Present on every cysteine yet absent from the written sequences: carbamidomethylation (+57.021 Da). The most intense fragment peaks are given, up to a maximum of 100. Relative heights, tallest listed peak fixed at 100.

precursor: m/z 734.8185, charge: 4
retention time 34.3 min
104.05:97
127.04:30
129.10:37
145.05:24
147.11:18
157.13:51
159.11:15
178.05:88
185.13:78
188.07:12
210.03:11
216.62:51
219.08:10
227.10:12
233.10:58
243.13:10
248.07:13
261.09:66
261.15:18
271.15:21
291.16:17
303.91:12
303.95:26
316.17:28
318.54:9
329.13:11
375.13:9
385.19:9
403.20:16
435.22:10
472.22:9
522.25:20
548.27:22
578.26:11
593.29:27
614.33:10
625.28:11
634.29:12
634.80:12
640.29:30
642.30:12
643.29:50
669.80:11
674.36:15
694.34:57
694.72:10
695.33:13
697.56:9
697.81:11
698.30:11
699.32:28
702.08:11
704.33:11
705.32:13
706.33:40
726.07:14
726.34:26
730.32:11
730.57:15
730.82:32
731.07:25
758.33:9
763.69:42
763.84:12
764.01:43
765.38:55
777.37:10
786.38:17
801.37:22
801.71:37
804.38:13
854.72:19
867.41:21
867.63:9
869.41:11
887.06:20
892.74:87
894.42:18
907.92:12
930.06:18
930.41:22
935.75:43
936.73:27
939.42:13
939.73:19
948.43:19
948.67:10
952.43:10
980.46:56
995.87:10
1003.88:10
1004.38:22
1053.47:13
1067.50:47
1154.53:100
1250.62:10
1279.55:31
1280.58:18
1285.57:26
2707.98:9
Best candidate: MENCLGDSRHEAEKPETSENTETSGK (confidence 90%)
Modifications: only the fixed ones | Elemental formula: C115H186N36O50S2 | Theoretical neutral mass: 2935.2560 Da | Precursor error: -3.8 ppm | Intensity explained: 33% | Backbone bonds with an ion: 14 of 25 | Protein: LIM domain and actin-binding protein 1 (Lima1, Q9ERG0) | Taxon: Mus musculus | Order not shown by the fragments: G6-D7, S8-R9, H10-E11, A12-E13, P15-E16, S18-T23, S24-G25
Ion assignments:
* 104.05 = Imm-M
* 892.74 = y24+++
* 261.09 = b2
* 233.10 = a2
* 935.75 = y25+++
* 763.69 = y21+++
* 706.33 = y19+++
* 129.10 = y1-H2O
* 801.71 = y22+++ M+1
* 730.82 = parent-NH3++++ M+1
* 1279.55 = y12
* 640.29 = y12++
* 731.07 = parent-NH3++++ M+2
* 801.37 = y22+++
* 854.72 = y23+++
* 147.11 = y1
* 291.16 = y3
* 730.57 = parent-NH3++++
* 695.33 = y13-H2O++
* 804.38 = y15++
* 1053.47 = y10
* 625.28 = y17+++
* 669.80 = y24++++
* 730.32 = parent-H2O++++
* 704.33 = y13++
* 952.43 = y9
* 375.13 = b3
Apparently also in the isolation window: ALMSSSQATASSSNK [z=2] - b2 185.13, y2 261.15, b3 316.17, b4 403.20, y4 435.22, y5 522.25, y6 593.29, y7 694.34, b7 705.32, y8 765.38, y10 980.46, y11 1067.50, y12 1154.53, y13 1285.57

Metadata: Biological source: Mus musculus. Conditions of this sample: genotype: wild type; health: healthy. Protein cleavage by trypsin. Setup: Q Exactive HF-X, HCD.